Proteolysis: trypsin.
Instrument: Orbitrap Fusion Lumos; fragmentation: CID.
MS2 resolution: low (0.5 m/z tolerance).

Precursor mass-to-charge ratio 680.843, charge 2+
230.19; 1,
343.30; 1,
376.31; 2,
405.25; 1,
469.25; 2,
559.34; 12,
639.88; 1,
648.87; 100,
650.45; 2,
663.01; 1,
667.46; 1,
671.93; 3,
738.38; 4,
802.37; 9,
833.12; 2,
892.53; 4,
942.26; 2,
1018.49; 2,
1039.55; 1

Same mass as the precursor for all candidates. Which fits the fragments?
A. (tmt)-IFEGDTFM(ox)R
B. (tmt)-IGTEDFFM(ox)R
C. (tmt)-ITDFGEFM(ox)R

C; (tmt)-ITDFGEFM(ox)R.

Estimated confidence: 0.99
Fragment ions:
559.34,b3
802.37,y6
892.53,b6
671.93,p-H2O(2+)
1018.49,y8
469.25,y3
343.30,b1
1039.55,b7